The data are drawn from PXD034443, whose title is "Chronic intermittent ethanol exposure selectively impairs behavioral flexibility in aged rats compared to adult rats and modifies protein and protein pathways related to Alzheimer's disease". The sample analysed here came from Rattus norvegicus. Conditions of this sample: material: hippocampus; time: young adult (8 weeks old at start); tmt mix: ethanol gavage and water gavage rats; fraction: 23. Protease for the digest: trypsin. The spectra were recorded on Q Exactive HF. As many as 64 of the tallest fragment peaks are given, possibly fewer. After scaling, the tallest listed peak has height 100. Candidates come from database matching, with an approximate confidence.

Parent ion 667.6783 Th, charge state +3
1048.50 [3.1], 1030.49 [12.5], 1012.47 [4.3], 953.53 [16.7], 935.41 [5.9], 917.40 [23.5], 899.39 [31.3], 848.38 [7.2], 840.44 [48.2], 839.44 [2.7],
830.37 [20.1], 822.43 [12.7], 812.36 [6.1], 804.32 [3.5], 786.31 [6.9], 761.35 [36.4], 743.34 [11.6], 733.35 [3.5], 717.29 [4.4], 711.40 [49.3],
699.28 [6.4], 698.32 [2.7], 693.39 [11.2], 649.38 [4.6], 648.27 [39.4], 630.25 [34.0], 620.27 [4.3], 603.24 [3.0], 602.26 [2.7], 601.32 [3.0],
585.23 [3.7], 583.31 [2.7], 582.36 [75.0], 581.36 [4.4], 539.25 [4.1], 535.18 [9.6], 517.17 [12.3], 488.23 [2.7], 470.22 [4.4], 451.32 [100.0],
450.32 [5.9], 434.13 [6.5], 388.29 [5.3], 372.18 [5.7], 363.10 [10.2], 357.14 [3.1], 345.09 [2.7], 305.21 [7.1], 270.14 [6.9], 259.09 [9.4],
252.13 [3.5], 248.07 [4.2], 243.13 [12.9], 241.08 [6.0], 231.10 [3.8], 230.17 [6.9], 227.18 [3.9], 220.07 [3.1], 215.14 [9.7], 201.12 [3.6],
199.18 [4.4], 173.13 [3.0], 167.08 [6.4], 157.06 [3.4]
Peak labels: 451.32 [y1] | 582.36 [y2] | 711.40 [y3] | 840.44 [y4] | 953.53 [y5] | 248.07 [b2] | 363.10 [b3] | 434.13 [b4] | 535.18 [b5] | 648.27 [b6] | 761.35 [b7] | 848.38 [b8] | 935.41 [b9] | 1048.50 [b10] | 693.39 [y3-H2O] | 822.43 [y4-H2O] | 345.09 [b3-H2O] | 517.17 [b5-H2O] | 630.25 [b6-H2O] | 743.34 [b7-H2O] | 830.37 [b8-H2O] | 917.40 [b9-H2O] | 1030.49 [b10-H2O] | 220.07 [a2] | 620.27 [a6] | 733.35 [a7] | 173.13 [internal LS-CO] | 199.18 [internal LL-CO] | 201.12 [internal LS] | 215.14 [internal TL] | 227.18 [internal LL] | 231.10 [internal EE-CO] | 241.08 [internal EE-H2O] | 243.13 [internal LE] | 259.09 [internal EE] | 372.18 [internal LEE] | 305.21 [cleaved tag]
Top hit: C(+57.02)SDATLLSSLLEEMK(+304.21), 99%
Bonds covered: 13 of 14 | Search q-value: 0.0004 | From protein: AP-3 complex subunit delta-1 (Ap3d1, F7F0K5) | Location: 1184-1198 | Taxon: Rattus norvegicus | Neutral mass: 2000.013 Da | Stretches of unproven order: C1-S2